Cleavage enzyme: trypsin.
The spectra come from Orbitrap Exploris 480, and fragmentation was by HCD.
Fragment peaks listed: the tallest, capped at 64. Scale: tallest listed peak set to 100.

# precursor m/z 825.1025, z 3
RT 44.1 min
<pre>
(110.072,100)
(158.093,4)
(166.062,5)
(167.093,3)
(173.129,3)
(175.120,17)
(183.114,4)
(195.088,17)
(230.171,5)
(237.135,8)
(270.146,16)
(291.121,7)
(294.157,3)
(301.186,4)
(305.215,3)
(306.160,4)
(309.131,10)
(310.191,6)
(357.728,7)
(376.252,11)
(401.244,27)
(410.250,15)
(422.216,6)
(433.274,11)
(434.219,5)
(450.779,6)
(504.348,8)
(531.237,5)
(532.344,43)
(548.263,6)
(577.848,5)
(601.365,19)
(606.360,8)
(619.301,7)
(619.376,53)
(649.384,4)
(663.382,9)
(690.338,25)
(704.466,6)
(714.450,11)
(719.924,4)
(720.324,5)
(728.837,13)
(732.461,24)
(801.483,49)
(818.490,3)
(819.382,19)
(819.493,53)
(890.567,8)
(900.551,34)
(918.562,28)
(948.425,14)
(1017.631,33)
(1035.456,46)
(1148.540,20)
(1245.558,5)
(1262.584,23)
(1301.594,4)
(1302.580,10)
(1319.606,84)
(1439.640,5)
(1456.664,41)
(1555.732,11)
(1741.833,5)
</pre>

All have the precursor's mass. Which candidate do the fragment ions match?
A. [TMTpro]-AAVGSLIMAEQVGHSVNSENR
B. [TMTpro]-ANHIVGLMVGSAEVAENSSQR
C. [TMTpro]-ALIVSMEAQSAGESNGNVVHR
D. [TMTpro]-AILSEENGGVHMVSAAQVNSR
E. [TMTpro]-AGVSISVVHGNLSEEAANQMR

E fits best. b and y ions matched: 2 for A, 3 for B, 2 for C, 3 for D and 28 for E.

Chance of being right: 99%
Ions assigned: imm H at 110.072 | y12 at 1319.606 | b6 at 819.493 | b4 at 619.376 | b6-H2O at 801.483 | y9 at 1035.456 | b3 at 532.344 | y13 at 1456.664 | b7-H2O at 900.551 | b8 at 1017.631 | b7 at 918.562 | y6 at 690.338 | b5 at 732.461 | y11 at 1262.584 | y10 at 1148.540 | y7 at 819.382 | b4-H2O at 601.365 | y1 at 175.120 | internal HG at 195.088 | y8 at 948.425 | y13²⁺ at 728.837 | b1 at 376.252 | y14 at 1555.732 | b2 at 433.274 | b5-H2O at 714.450 | internal HGN at 309.131 | y12-NH3 at 1302.580 | b11²⁺ at 663.382 | internal VH at 237.135 | a3 at 504.348 | a7 at 890.567 | b10²⁺ at 606.360 | y5 at 619.301 | internal HGNL at 422.216 | y4 at 548.263 | a5 at 704.466 | y13-NH3 at 1439.640 | y4-NH3 at 531.237 | y16 at 1741.833 | y13-NH3²⁺ at 720.324 | b9²⁺ at 577.848 | y11-NH3 at 1245.558 | y3 at 434.219 | y2 at 306.160 | y12-H2O at 1301.594 | y1-NH3 at 158.093 | b12²⁺ at 719.924 | whole tag at 305.215 | internal VHG at 294.157 | internal HG-CO at 167.093